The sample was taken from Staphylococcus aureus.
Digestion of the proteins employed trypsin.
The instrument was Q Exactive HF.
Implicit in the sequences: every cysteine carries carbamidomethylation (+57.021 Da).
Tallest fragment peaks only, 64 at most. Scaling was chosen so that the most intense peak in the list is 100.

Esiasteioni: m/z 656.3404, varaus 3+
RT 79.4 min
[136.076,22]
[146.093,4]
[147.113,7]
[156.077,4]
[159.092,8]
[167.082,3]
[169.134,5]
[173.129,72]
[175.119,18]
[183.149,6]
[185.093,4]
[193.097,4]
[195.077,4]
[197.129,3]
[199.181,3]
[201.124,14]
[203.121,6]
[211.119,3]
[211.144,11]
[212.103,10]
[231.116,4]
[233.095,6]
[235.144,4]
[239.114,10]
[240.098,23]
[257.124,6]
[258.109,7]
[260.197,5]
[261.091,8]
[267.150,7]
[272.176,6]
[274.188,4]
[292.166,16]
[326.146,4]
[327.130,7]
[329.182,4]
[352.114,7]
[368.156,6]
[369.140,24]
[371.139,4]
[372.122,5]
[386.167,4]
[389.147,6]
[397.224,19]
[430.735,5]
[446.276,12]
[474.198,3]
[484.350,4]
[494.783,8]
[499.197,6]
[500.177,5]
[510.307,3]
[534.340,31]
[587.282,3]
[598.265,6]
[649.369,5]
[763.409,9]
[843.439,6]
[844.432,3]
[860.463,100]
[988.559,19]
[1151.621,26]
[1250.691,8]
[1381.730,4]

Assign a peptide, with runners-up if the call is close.
SIQQEMVYKPNDFLVR
Confidence: 0.99

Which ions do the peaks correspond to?
136.076: immonium Y, 173.129: a2, 175.119: y1, 201.124: b2, 203.121: int MV-CO, 212.103: int PN, 231.116: int MV, 233.095: int EM-CO, 240.098: int QE-H2O, 257.124: int QQ, 258.109: int QE, 261.091: int EM, 274.188: y2, 292.166: int YK, 327.130: int PND, 329.182: b3, 368.156: int QQE-H2O, 371.139: int QEM-H2O, 386.167: int QQE, 389.147: int QEM, 430.735: y7++, 474.198: int PNDF, 494.783: y8++, 534.340: y4, 587.282: int PNDFL, 649.369: y5, 763.409: y6, 843.439: y7-NH3, 860.463: y7, 988.559: y8, 1151.621: y9, 1250.691: y10, 1381.730: y11

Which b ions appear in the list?
b2 and b3.

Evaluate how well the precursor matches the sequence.
The m/z should be 656.3400 in theory, so the error is +0.6 ppm.